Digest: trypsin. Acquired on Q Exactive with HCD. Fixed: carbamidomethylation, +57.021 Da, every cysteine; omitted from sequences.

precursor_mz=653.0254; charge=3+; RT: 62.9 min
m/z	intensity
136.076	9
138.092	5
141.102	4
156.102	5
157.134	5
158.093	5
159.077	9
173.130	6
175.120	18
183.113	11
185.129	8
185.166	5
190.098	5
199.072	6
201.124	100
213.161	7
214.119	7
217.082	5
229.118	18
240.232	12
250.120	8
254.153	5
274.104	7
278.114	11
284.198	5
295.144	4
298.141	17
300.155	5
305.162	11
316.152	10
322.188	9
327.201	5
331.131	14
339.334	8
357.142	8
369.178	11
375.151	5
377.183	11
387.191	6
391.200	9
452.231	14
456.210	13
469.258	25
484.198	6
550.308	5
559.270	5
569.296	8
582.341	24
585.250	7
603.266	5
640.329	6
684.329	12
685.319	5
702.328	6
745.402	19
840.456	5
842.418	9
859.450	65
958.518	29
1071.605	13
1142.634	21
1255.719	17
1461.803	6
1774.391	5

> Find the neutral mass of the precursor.
1956.054 Da [(m/z − 1.00728) × 3].

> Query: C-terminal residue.
R, arginine.

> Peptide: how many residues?
Residues: 17.

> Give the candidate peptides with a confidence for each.
DLSADTVLALVNYIFFR (confidence 99%)

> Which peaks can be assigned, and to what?
136.076: immonium Y; 157.134: int(LA-CO); 158.093: y1-NH3; 159.077: int(SA); 175.120: y1; 185.129: int(LA); 185.166: int(VL-CO); 199.072: int(DT-H2O); 201.124: a2; 213.161: int(VL); 214.119: int(VN); 217.082: int(DT); 229.118: b2; 250.120: int(NY-CO); 274.104: int(SAD); 278.114: int(NY); 284.198: int(VLA); 295.144: int(FF); 298.141: b3-H2O; 305.162: y2-NH3; 316.152: b3; 322.188: y2; 327.201: int(LVN); 369.178: b4-H2O; 375.151: int(SADT); 377.183: int(VNY); 387.191: b4; 391.200: int(NYI); 452.231: y3-NH3; 469.258: y3; 484.198: b5-H2O; 582.341: y4; 585.250: b6-H2O; 603.266: b6; 684.329: b7-H2O; 702.328: b7; 745.402: y5; 842.418: y6-NH3; 859.450: y6; 958.518: y7; 1071.605: y8; 1142.634: y9; 1255.719: y10

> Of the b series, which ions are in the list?
b2, b3, b4, b6 and b7.

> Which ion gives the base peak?
The peak at m/z 201.124 is a2: the first 2 residues (DL), charge 1+, minus CO.

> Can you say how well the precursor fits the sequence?
Calculated m/z: 653.0192; error: +9.5 ppm.

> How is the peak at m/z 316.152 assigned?
m/z 316.152 is assigned as b3, that is, the first 3 residues (DLS), charge 1+.